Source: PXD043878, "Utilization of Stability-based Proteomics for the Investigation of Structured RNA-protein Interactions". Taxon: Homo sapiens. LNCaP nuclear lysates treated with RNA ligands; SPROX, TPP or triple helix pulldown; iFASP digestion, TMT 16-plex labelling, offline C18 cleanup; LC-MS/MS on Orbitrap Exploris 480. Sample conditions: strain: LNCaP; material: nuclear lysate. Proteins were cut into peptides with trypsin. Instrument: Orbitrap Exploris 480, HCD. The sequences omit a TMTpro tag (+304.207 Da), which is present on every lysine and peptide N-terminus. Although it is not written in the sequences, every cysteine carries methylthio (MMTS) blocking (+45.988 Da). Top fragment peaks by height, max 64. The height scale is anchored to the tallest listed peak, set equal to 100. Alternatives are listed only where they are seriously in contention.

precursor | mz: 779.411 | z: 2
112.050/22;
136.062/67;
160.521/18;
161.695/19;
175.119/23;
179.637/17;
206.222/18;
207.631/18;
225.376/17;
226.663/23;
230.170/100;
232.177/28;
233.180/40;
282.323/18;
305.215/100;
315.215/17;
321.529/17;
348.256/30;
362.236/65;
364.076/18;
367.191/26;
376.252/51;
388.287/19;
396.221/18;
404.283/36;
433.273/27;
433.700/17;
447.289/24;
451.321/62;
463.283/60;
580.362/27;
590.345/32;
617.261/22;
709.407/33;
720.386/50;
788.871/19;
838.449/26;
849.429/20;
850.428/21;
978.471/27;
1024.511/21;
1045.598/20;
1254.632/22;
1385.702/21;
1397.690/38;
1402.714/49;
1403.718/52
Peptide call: GTAGEEEEK - high
Molecular formula: C53[13C]14H110N12[15N]4O25
From protein: Density-regulated protein (DENR, O43583)
Taxon: Homo sapiens
Measured neutral mass: 1556.807 Da
Termini: one end was not made by the enzyme
Explained peaks:
451.32 y1
580.36 y2
709.41 y3
838.45 y4
1024.51 y6
362.24 b1
463.28 b2
720.39 b5
849.43 b6
978.47 b7
305.22 tag ion
850.43 b6 isotope